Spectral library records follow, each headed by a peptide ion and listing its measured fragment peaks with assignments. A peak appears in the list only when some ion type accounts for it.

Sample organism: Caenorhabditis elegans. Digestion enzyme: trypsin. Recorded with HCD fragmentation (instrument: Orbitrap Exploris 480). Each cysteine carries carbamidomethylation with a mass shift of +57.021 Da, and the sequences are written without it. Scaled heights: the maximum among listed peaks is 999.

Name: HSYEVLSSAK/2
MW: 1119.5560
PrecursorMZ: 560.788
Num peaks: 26
129.102 557 y1-H2O
130.086 307 y1-NH3
136.075 298 imm Y
147.112 470 y1
197.102 123 a2
201.123 53 y2-NH3
218.149 165 y2
225.097 673 b2
305.182 181 y3
388.159 60 b3
392.215 226 y4
479.209 52 int. SYEV
505.295 157 y5
517.201 110 b4
551.777 999 precursor-H2O^2
604.361 106 y6
616.267 291 b5
729.360 160 b6
733.409 139 y7
798.376 64 b7-H2O
885.412 81 b8-H2O
896.467 515 y8
956.446 87 b9-H2O
965.491 52 y9-H2O
974.457 58 b9
983.498 819 y9
Probability: 99%